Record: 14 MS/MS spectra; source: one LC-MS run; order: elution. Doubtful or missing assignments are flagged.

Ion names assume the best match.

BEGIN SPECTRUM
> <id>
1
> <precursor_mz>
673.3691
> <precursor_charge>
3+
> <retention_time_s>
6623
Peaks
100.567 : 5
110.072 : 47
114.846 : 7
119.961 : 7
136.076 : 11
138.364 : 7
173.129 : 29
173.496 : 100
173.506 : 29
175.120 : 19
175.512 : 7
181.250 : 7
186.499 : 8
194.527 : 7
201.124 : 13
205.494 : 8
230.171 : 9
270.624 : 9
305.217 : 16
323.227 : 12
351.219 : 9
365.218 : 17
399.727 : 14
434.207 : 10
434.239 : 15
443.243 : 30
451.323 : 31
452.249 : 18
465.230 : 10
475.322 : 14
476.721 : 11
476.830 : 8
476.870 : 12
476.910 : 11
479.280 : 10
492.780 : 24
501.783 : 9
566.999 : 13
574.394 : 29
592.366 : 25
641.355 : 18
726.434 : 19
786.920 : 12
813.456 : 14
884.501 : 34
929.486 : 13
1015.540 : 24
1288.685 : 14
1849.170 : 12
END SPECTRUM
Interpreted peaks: {"imm. H": 110.072, "y1": 175.120, "cleaved tag": 305.217, "b4++": 365.218, "b5-H2O++": 399.727, "y10-NH3++": 434.239, "b6-H2O++": 443.243, "b6++": 452.249, "b2": 479.280, "b7-H2O++": 492.780, "b7++": 501.783, "b3": 592.366, "y8": 726.434, "y9": 813.456, "y10": 884.501, "y11": 1015.540, "y14": 1288.685}
ID: [+304.2071]-SSLHSSVMASPGGLGAVR as its M+1 isotope
Certainty: firm, 99%
PTMs: a TMTpro tag on the N-terminus
Elemental formula: C79[13C]7H146N24[15N]2O27S
Theoretical neutral mass: 2016.0747 Da
Intensity explained: 42%
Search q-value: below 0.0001
Residues the ladder does not order: S1-S2, P11-V17

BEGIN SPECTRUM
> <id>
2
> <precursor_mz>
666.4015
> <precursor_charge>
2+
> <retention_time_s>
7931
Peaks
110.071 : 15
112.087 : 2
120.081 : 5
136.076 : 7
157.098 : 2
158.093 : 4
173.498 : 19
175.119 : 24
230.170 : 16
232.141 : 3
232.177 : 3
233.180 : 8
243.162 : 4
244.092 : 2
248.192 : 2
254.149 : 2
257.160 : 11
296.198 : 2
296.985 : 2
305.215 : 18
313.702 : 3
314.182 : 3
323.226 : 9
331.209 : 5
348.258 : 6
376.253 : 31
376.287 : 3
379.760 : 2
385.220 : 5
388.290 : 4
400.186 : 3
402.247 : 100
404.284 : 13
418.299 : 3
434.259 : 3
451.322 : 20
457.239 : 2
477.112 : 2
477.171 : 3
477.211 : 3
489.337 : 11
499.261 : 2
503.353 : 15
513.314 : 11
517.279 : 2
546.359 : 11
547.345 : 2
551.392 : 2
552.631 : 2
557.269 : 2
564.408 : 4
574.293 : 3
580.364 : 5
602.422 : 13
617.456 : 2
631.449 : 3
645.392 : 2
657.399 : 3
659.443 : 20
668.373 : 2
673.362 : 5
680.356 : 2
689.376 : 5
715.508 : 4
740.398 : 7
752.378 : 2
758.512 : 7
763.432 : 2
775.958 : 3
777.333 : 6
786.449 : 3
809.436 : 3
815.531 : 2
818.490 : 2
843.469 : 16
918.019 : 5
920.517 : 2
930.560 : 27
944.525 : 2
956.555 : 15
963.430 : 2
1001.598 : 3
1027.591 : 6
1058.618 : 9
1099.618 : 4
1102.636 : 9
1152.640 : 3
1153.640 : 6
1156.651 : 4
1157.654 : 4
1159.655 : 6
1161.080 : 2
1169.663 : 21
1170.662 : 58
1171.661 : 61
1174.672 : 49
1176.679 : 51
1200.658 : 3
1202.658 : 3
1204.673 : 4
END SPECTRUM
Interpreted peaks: {"imm. R-NH3": 112.087, "y1-NH3": 158.093, "y1": 175.119, "int. GDA": 244.092, "y2-NH3": 257.160, "cleaved tag": 305.215, "y3-NH3": 314.182, "y3": 331.209, "a1": 348.258, "b1": 376.253, "y4-NH3": 385.220, "y4": 402.247, "b2": 489.337, "y5-H2O": 499.261, "y5": 517.279, "b3": 546.359, "y6-NH3": 557.269, "y6": 574.293, "a4": 631.449, "parent-H2O++": 657.399, "b4": 659.443, "y7": 673.362, "b5": 758.512, "y8": 786.449, "b6": 815.531, "y9": 843.469, "b7": 930.560, "y10": 956.555, "b8": 1001.598, "b9": 1058.618}
ID: [+304.2071]-AIGIVGDAGVR
Certainty: firm, 99%
PTMs: a TMTpro tag on the N-terminus
Elemental formula: C52[13C]7H103N15[15N]2O17
Theoretical neutral mass: 1330.7893 Da
Intensity explained: 38%
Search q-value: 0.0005
Termini: one end was not made by the enzyme
Residues the ladder does not order: none

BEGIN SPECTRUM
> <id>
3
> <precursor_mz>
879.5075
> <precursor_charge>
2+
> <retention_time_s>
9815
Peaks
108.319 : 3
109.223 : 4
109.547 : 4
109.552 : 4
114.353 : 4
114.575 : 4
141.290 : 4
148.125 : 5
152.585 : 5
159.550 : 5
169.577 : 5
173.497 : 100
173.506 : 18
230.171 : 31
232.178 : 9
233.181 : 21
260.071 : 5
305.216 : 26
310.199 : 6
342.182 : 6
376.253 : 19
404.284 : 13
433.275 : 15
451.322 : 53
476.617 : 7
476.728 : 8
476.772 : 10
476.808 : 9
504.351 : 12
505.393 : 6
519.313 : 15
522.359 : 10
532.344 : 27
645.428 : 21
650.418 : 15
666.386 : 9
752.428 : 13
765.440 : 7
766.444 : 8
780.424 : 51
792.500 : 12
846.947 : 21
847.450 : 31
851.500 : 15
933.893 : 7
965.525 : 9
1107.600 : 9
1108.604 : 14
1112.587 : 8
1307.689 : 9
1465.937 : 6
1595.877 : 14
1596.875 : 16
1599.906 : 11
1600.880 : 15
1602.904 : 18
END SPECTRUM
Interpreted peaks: {"cleaved tag": 305.216, "b1": 376.253, "b2": 433.275, "y1": 451.322, "a3": 504.351, "y2": 522.359, "b3": 532.344, "b4": 645.428, "y3": 650.418, "y4": 765.440, "y4 isotope": 766.444, "b5": 792.500, "y6": 965.525, "b8": 1107.600, "b8 isotope": 1108.604, "y7": 1112.587}
ID: [+304.2071]-AGVLFAEDQAK[+304.2071] as its M+1 isotope
Certainty: firm, 99%
PTMs: a TMTpro tag on the N-terminus and a TMTpro tag on K11
Elemental formula: C67[13C]14H131N15[15N]4O23
Theoretical neutral mass: 1756.0016 Da
Intensity explained: 32%
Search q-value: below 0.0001
Residues the ladder does not order: A6-E7

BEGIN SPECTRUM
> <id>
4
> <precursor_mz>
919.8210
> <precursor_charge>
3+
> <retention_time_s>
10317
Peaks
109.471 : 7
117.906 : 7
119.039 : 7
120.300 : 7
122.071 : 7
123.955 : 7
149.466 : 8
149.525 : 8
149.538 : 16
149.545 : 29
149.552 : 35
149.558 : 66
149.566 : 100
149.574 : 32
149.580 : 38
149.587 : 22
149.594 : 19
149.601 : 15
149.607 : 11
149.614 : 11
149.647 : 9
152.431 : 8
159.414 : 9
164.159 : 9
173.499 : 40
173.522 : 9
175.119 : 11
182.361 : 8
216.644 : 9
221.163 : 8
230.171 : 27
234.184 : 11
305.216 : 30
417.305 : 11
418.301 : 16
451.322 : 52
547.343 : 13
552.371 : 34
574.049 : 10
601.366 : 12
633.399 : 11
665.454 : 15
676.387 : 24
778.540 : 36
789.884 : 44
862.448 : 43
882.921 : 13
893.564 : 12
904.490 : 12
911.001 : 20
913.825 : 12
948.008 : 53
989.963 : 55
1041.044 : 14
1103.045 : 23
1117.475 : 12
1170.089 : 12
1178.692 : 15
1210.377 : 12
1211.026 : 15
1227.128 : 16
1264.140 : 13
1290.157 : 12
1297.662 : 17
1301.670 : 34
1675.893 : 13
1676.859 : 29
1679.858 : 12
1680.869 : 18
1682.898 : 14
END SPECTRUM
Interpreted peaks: {"cleaved tag": 305.216, "b1": 418.301, "y1": 451.322, "b2": 547.343, "y2": 552.371, "y3": 665.454, "b3": 676.387, "y4": 778.540, "b12++": 789.884, "b5": 862.448, "b14++": 882.921, "y5": 893.564, "parent-NH3+++": 913.825, "y15++": 948.008, "b16++": 989.963, "y17++": 1041.044, "b18++": 1103.045, "y19++": 1170.089, "y8": 1178.692}
ID: [+304.2071]-IEEAN[+0.9840]GRETTGDGEVDLLTK[+304.2071] as its M+1 isotope
Certainty: good, 90%
PTMs: a TMTpro tag on the N-terminus, deamidation on N5 and a TMTpro tag on K20
Elemental formula: C104[13C]14H196N26[15N]4O44
Theoretical neutral mass: 2755.4373 Da
Intensity explained: 36%
Residues the ladder does not order: A4-N5, G6-D12, G13-E14

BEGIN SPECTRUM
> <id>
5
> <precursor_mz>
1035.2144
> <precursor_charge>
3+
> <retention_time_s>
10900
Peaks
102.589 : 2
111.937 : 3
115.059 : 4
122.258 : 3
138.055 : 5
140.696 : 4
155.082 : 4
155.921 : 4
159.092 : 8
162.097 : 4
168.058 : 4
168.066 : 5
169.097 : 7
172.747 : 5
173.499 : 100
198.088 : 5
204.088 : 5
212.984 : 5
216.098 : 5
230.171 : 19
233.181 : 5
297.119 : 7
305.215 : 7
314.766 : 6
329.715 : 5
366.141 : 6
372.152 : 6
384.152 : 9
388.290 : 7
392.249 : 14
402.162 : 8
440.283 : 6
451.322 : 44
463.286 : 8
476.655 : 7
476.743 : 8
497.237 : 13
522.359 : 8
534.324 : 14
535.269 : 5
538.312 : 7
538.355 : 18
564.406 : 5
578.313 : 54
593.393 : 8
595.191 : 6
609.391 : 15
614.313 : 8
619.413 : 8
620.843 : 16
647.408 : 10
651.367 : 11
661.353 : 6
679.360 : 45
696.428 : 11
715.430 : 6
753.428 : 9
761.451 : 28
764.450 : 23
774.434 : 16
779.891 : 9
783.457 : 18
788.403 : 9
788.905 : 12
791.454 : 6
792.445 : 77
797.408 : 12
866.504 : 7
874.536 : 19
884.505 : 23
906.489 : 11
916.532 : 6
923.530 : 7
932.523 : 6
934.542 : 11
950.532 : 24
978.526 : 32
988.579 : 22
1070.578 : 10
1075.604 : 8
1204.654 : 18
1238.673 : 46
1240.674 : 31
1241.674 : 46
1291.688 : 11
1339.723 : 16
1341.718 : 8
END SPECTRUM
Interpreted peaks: {"imm. W": 159.092, "cleaved tag": 305.215, "y1": 451.322, "b2": 534.324, "y2": 538.355, "y3": 609.391, "a3": 619.413, "b3": 647.408, "y4": 696.428, "b4": 761.451, "y5": 783.457, "b5": 874.536, "y6": 884.505, "y15++": 906.489, "b6": 988.579, "y7": 1070.578, "b7": 1075.604, "b8": 1204.654, "y9": 1238.673, "b9": 1291.688, "y10": 1339.723}
ID: [+304.2071]-TQLNLNSESSNTAVTPAWTSSASK[+304.2071] as its M+1 isotope
Certainty: firm, 99%
PTMs: a TMTpro tag on the N-terminus and a TMTpro tag on K24
Elemental formula: C120[13C]14H218N32[15N]4O47
Theoretical neutral mass: 3101.6126 Da
Intensity explained: 30%
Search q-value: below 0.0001
Residues the ladder does not order: T1-Q2, S10-V14, P16-A17

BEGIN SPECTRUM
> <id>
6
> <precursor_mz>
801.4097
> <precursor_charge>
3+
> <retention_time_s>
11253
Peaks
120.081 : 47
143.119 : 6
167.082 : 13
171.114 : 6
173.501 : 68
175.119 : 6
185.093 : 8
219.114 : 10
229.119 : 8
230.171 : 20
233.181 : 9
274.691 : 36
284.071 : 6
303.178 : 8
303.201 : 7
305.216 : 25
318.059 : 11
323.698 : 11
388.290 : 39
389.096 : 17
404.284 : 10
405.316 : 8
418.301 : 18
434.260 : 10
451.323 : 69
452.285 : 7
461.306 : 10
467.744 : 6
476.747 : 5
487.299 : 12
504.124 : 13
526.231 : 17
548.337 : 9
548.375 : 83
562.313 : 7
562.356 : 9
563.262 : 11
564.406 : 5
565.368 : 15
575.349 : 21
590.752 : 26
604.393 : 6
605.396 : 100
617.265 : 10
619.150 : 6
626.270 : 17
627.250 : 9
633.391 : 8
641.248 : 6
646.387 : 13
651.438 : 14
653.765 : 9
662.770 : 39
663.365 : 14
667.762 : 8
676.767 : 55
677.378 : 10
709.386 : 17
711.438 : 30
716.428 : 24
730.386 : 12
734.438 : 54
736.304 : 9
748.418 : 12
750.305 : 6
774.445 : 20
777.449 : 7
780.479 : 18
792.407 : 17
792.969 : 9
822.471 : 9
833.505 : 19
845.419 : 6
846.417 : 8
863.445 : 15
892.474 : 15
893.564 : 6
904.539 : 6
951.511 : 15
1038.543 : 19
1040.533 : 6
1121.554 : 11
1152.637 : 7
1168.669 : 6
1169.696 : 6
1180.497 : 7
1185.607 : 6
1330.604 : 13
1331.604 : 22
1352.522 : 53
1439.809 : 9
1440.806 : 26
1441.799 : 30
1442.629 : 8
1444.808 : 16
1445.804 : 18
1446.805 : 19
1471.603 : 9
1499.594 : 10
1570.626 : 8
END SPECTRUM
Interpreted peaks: {"y1": 175.119, "y2": 303.178, "cleaved tag": 305.216, "b1": 404.284, "b2": 461.306, "y4": 487.299, "b3": 575.349, "b4": 646.387, "y7": 730.386, "b5": 774.445, "y8": 845.419, "y8 isotope": 846.417, "b9": 1168.669, "y12": 1330.604, "y12 isotope": 1331.604}
ID: [+304.2071]-VGNAQPSLPDC[+57.0215]LDAGDLAQR as its M+1 isotope
Certainty: good, 90%
PTMs: a TMTpro tag on the N-terminus and carbamidomethylation on C11
Elemental formula: C94[13C]7H166N28[15N]2O35S
Theoretical neutral mass: 2400.2028 Da
Intensity explained: 11%
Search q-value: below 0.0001
Residues the ladder does not order: P6-L8, D10-L12, A14-D16, L17-A18

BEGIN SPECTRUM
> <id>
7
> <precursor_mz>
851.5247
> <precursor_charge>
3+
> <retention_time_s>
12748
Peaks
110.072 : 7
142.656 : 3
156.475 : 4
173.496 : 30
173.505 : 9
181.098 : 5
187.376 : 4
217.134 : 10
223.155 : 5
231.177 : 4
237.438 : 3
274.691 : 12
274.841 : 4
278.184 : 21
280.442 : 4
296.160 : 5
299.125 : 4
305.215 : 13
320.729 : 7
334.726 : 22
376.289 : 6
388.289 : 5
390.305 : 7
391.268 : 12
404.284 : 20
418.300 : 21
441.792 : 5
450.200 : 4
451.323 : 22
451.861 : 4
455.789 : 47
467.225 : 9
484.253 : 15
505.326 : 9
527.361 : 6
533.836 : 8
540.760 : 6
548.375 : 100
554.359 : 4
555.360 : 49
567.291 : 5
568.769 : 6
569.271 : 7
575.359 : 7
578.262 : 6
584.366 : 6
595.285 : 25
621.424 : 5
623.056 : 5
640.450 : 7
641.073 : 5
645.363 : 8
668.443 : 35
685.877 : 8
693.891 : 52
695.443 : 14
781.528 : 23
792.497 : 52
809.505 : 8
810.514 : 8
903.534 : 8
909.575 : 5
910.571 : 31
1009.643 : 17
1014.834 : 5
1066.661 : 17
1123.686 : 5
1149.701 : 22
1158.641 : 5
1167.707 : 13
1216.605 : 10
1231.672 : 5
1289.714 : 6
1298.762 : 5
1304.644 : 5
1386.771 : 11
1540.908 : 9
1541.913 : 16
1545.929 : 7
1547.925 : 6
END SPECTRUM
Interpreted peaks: no ion series assigned
ID: no peptide assigned

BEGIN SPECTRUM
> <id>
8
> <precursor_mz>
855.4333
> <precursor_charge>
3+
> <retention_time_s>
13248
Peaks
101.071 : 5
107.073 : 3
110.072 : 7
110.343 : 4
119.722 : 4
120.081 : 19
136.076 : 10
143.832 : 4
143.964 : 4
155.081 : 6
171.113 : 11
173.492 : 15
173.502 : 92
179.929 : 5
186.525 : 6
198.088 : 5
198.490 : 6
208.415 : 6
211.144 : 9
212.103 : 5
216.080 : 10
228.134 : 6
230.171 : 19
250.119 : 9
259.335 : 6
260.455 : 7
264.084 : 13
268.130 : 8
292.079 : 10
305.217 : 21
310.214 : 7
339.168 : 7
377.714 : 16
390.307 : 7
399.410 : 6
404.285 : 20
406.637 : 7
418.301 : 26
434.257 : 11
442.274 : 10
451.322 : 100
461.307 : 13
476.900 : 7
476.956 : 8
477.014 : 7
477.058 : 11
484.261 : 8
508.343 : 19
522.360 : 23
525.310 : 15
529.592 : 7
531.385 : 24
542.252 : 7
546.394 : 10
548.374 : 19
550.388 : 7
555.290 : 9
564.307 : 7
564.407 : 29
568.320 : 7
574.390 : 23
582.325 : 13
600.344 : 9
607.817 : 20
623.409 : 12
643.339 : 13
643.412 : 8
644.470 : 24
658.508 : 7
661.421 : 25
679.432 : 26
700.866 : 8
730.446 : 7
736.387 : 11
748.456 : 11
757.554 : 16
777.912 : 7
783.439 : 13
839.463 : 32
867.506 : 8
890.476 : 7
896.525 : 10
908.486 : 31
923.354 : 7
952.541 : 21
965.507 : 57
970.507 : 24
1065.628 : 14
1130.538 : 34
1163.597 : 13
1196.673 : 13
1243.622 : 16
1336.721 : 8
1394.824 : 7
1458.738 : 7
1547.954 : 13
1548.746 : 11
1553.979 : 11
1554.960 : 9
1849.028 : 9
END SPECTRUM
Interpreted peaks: {"cleaved tag": 305.217, "b1": 404.285, "y1": 451.322, "b2": 461.307, "a3": 546.394, "y2": 564.407, "b3": 574.390, "b4-H2O": 643.412, "b4": 661.421, "y3": 679.432, "b5-H2O": 730.446, "b5": 748.456, "y4": 839.463, "b6-H2O": 890.476, "b6": 908.486, "b7": 965.507, "y5": 970.507, "y6": 1130.538, "y7": 1243.622}
ID: [+304.2071]-VGISSC[+57.0215]GPTSAIC[+57.0215]MC[+57.0215]DLK[+304.2071]
Certainty: firm, 99%
PTMs: a TMTpro tag on the N-terminus, carbamidomethylation on C6, carbamidomethylation on C13, carbamidomethylation on C15 and a TMTpro tag on K18
Elemental formula: C94[13C]14H184N24[15N]4O34S4
Theoretical neutral mass: 2563.2764 Da
Intensity explained: 35%
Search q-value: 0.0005
Termini: one end was not made by the enzyme
Residues the ladder does not order: P8-A11

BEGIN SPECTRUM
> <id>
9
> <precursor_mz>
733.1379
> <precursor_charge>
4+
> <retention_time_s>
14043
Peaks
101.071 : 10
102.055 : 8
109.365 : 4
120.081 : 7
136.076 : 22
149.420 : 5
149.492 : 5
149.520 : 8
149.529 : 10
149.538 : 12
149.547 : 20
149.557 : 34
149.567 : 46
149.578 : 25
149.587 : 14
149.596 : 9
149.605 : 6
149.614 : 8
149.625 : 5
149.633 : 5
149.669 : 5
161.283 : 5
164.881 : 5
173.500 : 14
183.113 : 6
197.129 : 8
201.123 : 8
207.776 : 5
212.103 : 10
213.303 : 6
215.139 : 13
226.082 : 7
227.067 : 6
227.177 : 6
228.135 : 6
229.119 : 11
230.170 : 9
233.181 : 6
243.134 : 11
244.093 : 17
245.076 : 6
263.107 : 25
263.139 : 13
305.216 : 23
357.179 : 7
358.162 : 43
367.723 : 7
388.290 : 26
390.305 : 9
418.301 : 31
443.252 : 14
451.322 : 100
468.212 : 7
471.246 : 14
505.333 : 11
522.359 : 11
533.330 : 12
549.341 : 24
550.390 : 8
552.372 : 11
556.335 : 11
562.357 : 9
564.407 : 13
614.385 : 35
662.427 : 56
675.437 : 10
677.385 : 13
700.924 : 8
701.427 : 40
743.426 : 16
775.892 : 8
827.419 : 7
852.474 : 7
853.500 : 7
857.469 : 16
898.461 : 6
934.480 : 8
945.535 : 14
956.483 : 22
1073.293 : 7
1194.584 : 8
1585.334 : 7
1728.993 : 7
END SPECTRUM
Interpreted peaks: {"imm. Q": 101.071, "imm. E": 102.055, "imm. Y": 136.076, "a2": 215.139, "b2": 243.134, "cleaved tag": 305.216, "int. LQD": 357.179, "b3": 358.162, "a4": 443.252, "y1": 451.322, "b4": 471.246, "y2": 614.385, "int. DEK[+304.2071]": 677.385, "y3": 743.426, "b7": 827.419, "y4": 857.469, "b8": 898.461}
ID: LEDLLQDAQDEK[+304.2071]EQLNEYK[+304.2071]
Certainty: firm, 99%
PTMs: a TMTpro tag on K12 and a TMTpro tag on K19
Elemental formula: C115[13C]14H207N27[15N]4O45
Theoretical neutral mass: 2928.5213 Da
Intensity explained: 31%
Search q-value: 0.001
Residues the ladder does not order: L1-E2, L5-D7, Q9-L15

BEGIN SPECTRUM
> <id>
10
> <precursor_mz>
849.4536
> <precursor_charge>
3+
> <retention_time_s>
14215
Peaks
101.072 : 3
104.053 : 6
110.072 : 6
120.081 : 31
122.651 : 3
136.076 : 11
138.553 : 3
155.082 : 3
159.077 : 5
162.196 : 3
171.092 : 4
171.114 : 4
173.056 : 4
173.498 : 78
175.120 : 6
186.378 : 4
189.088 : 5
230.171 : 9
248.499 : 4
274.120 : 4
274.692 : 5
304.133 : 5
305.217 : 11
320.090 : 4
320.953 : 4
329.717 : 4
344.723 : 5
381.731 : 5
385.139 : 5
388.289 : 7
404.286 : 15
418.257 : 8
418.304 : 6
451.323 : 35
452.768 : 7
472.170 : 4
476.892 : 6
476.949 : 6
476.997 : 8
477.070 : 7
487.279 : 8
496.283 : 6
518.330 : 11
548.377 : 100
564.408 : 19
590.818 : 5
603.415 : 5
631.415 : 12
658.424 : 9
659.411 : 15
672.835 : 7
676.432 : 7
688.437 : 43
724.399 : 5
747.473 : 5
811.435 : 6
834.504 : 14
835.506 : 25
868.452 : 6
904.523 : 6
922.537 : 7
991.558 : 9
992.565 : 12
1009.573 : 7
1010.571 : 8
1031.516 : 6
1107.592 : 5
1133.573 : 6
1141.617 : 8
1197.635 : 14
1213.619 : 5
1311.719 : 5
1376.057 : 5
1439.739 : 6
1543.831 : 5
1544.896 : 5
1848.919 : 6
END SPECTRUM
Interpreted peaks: {"imm. Q": 101.072, "imm. M": 104.053, "imm. F": 120.081, "int. GT": 159.077, "int. LG": 171.114, "int. N[+0.9840]G": 173.056, "int. TS": 189.088, "y2++": 274.692, "cleaved tag": 305.217, "b1": 404.286, "y1": 451.323, "b2": 518.330, "y2": 548.377, "a3": 603.415, "b3": 631.415, "y3-H2O": 658.424, "y3-NH3": 659.411, "y3": 676.432, "b4": 688.437, "y4": 747.473, "y5": 834.504, "b5": 835.506, "b6-H2O": 904.523, "b6": 922.537, "b7-H2O": 991.558, "b7": 1009.573, "b7 isotope": 1010.571, "b9": 1197.635}
ID: [+304.2071]-VNLGFSSMGLEN[+0.9840]GTSAQPK[+304.2071]
Certainty: good, 90%
PTMs: a TMTpro tag on the N-terminus, deamidation on N12 and a TMTpro tag on K19
Elemental formula: C98[13C]14H182N24[15N]4O36S
Theoretical neutral mass: 2545.3343 Da
Intensity explained: 53%
Residues the ladder does not order: M8-G9, L10-T14

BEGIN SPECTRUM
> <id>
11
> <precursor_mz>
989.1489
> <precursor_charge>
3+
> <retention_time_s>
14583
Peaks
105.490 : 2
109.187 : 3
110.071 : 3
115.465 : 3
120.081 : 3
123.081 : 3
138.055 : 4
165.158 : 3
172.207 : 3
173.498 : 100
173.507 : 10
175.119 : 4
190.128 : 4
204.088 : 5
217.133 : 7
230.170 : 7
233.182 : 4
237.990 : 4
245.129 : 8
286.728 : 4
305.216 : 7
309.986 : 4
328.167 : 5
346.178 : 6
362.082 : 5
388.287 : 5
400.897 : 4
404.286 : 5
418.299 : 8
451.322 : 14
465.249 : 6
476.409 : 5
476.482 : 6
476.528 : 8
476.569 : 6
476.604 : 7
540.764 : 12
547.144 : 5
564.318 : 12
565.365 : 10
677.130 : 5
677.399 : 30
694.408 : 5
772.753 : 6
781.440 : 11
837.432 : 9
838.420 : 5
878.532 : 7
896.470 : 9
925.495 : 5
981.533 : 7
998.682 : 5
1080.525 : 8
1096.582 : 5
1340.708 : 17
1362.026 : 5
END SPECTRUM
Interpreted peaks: {"imm. F": 120.081, "cleaved tag": 305.216, "int. PFT-H2O": 328.167, "int. PFT": 346.178, "y1": 451.322, "b1": 465.249, "b2": 564.318, "y2": 565.365, "b3": 677.399, "y3": 694.408, "y4": 781.440, "b4": 837.432, "y5": 896.470, "b6": 1080.525, "y7": 1096.582, "y9": 1340.708}
ID: [+304.2071]-C[+57.0215]VIC[+57.0215]NEC[+57.0215]LDGVPFTVDSENK[+304.2071] as its M+1 isotope
Certainty: firm, 99%
PTMs: a TMTpro tag on the N-terminus, carbamidomethylation on C1, carbamidomethylation on C4, carbamidomethylation on C7 and a TMTpro tag on K20
Elemental formula: C113[13C]14H204N28[15N]4O42S3
Theoretical neutral mass: 2963.4324 Da
Intensity explained: 34%
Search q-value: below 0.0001
Residues the ladder does not order: N5-E6, C7-V11, P12-F13, T14-V15

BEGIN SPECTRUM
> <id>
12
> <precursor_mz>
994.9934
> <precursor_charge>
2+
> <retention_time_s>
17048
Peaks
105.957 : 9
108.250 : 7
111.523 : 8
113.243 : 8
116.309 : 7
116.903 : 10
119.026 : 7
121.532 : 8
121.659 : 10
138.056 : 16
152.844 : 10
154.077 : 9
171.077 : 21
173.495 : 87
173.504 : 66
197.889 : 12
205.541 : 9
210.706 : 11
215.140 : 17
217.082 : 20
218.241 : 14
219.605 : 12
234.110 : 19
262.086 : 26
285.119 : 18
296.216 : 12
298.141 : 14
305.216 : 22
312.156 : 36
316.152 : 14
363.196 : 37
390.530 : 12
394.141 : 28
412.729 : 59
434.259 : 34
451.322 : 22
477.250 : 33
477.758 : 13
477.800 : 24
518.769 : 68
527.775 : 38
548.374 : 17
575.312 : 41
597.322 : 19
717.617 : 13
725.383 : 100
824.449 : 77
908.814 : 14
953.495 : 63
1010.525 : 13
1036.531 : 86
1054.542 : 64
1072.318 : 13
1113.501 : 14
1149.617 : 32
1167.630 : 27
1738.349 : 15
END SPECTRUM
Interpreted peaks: {"y2-NH3": 217.082, "y2": 234.110, "int. VDT-H2O": 298.141, "cleaved tag": 305.216, "int. VDT": 316.152, "y3": 394.141, "b1": 434.259, "b2": 597.322, "b3": 725.383, "b4": 824.449, "b5": 953.495, "b6-H2O": 1036.531, "b6": 1054.542, "b7-H2O": 1149.617, "b7": 1167.630}
ID: [+304.2071]-EYQVETIVDTLC[+57.0215]TN
Certainty: firm, 99%
PTMs: a TMTpro tag on the N-terminus and carbamidomethylation on C12
Elemental formula: C79[13C]7H138N18[15N]2O31S
Theoretical neutral mass: 1987.9733 Da
Intensity explained: 41%
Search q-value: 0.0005
Termini: one end was not made by the enzyme
Residues the ladder does not order: V8-L11, T13-N14

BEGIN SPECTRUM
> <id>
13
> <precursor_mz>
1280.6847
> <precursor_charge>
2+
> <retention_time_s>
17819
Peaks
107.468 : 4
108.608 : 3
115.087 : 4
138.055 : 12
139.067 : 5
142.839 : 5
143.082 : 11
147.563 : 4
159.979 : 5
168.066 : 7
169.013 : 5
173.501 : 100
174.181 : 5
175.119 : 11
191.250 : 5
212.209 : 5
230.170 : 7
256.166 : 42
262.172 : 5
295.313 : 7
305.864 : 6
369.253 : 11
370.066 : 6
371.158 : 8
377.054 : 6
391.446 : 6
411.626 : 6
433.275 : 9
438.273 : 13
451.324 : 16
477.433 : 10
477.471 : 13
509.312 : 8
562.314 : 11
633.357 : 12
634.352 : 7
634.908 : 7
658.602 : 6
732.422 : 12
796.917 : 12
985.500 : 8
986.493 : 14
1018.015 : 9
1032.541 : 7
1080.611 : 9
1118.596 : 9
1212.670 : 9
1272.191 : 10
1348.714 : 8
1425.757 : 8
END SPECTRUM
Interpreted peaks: {"y1": 175.119, "b1": 433.275, "b2": 562.314, "b3": 633.357, "b4": 732.422, "y9": 985.500, "b10": 1348.714}
ID: [+304.2071]-QEAVSLFGPDLIPVTPASEER as its M+1 isotope
Certainty: good, 85%
PTMs: a TMTpro tag on the N-terminus
Elemental formula: C108[13C]7H184N26[15N]2O37
Theoretical neutral mass: 2558.3553 Da
Intensity explained: 13%
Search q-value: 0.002
Residues the ladder does not order: S5-D10, P13-E20

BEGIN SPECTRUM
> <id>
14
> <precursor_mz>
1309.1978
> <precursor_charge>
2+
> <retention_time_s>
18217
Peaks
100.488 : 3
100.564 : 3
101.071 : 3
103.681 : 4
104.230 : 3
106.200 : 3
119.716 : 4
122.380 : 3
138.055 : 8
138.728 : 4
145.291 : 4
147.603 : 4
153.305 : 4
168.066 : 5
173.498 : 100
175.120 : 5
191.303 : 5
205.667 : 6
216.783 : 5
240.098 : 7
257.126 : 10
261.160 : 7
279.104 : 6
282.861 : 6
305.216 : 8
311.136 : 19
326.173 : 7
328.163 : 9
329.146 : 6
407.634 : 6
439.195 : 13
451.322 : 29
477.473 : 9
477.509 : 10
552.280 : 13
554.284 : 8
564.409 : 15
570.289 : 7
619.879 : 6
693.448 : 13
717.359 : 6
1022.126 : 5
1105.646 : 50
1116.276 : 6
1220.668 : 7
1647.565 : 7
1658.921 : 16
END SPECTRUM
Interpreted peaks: {"imm. Q": 101.071, "int. QQ": 257.126, "int. LF": 261.160, "cleaved tag": 305.216, "b3-H2O": 311.136, "int. PEV": 326.173, "int. AQQ": 328.163, "b3": 329.146, "b4-H2O": 439.195, "y1": 451.322, "b5-H2O": 552.280, "int. PEVLD": 554.284, "y2": 564.409, "b5": 570.289, "y3": 693.448, "b6": 717.359, "y7": 1105.646, "y8": 1220.668, "y12": 1658.921}
ID: EAQQLFLEPEVLDPESVELK[+304.2071]
Certainty: good, 90%
PTMs: a TMTpro tag on K20
Elemental formula: C112[13C]7H190N24[15N]2O39
Theoretical neutral mass: 2616.3859 Da
Intensity explained: 51%
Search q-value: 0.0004
Residues the ladder does not order: E1-Q3, Q4-L5, L7-E8, P9-L12, P14-V17

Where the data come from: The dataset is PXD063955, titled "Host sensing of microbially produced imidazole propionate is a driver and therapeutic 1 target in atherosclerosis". Sample species: Mus musculus. The peptides result from digestion with trypsin. Acquired on Orbitrap Fusion with HCD.